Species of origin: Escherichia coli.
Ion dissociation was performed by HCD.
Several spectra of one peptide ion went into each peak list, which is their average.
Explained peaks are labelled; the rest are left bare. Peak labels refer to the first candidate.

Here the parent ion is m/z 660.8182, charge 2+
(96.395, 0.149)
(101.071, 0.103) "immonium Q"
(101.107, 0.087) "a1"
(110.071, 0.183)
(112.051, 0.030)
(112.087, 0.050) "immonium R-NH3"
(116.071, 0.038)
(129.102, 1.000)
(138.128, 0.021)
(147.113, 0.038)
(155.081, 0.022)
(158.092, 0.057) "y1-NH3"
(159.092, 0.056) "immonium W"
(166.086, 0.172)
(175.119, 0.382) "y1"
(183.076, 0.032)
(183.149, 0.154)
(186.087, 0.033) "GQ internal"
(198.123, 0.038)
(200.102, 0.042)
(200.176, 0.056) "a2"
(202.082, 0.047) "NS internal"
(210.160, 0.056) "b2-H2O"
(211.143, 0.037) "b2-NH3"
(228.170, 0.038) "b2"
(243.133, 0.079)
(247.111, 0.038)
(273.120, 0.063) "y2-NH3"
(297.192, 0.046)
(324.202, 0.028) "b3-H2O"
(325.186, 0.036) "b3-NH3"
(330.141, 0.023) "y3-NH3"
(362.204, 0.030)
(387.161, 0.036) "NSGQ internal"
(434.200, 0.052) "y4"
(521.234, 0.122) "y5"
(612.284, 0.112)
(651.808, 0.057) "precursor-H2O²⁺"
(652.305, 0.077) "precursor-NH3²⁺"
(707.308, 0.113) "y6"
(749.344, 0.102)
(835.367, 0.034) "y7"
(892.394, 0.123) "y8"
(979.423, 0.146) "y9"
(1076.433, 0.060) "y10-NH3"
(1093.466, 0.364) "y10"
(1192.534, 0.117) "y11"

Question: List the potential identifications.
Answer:
  KVNSGQWSSGDR, probability 99%